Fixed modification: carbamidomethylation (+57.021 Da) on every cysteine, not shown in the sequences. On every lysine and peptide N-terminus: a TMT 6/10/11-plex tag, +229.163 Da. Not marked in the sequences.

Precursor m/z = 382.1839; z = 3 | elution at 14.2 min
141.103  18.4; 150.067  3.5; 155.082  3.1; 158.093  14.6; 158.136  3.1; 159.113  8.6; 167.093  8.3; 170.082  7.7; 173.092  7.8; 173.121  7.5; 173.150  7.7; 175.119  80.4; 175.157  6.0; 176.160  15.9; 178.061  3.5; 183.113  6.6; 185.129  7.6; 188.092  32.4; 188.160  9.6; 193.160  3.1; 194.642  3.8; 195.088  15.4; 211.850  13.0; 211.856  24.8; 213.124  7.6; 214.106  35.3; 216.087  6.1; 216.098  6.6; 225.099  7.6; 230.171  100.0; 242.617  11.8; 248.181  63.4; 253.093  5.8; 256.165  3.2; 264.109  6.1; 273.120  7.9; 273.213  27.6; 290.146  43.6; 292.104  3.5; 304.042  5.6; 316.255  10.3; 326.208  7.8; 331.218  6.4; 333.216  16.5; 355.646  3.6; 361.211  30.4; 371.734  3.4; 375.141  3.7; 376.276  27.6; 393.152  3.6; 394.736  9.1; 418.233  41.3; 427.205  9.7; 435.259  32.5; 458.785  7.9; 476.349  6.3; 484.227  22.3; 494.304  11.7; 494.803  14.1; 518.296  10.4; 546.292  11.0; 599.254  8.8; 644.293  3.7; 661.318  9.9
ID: MGQDGHDR, probability 0.99
Mods: only the fixed ones | Theoretical neutral mass: 1143.5294 Da | Mass error: +0.4 ppm | Matched intensity: 48% | Bonds covered: 7 of 7 | Protein match: Methylmalonyl-CoA mutase, mitochondrial (Mmut, P16332) | Protein's organism: Mus musculus | Observed mass: 1143.530 Da | Order not fixed by the main ion series: none
Fragment ions: 175.119 y1, 290.146 y2, 427.205 y3, 214.106 y3²⁺, 484.227 y4, 242.617 y4²⁺, 599.254 y5, 361.211 b1, 418.233 b2, 546.292 b3, 661.318 b4, 158.093 y1-NH3, 273.120 y2-NH3, 355.646 y6-NH3²⁺, 644.293 b4-NH3, 333.216 a1, 518.296 a3, 230.171 intact tag

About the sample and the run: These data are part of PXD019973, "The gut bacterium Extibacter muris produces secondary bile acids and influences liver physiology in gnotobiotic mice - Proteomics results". The analysed material came from Mus musculus. Experimental condition: material: liver. Protease for the digest: trypsin. Acquisition was done on Q Exactive HF.